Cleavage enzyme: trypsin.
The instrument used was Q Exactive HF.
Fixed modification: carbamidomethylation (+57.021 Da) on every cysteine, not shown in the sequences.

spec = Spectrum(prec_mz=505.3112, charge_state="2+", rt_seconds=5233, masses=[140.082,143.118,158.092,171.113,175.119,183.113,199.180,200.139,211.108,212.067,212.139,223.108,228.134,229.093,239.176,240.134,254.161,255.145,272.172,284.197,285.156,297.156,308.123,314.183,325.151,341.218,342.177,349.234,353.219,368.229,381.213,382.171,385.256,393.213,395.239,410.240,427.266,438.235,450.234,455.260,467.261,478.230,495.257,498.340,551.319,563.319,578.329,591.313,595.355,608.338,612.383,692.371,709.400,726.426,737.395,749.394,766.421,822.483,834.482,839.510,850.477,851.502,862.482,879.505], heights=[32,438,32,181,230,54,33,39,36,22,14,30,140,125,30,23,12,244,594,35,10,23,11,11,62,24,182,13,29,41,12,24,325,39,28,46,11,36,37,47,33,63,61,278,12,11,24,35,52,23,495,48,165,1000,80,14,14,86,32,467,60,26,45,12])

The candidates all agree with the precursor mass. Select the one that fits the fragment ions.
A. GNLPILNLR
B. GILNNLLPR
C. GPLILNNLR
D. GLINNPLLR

Option B: GILNNLLPR.

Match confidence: confident, 99%
Interpreted peaks: {"a2": 143.118, "y1-NH3": 158.092, "b2": 171.113, "y1": 175.119, "LN-CO internal": 200.139, "LN internal": 228.134, "NN internal": 229.093, "y2-H2O": 254.161, "y2-NH3": 255.145, "y2": 272.172, "b3": 284.197, "ILN internal": 341.218, "LNN internal": 342.177, "y3-NH3": 368.229, "b4-NH3": 381.213, "y3": 385.256, "ILNN internal": 455.260, "b5-NH3": 495.257, "y4": 498.340, "y5-NH3": 595.355, "b6-NH3": 608.338, "y5": 612.383, "y6-NH3": 709.400, "y6": 726.426, "y7-NH3": 822.483, "y7": 839.510}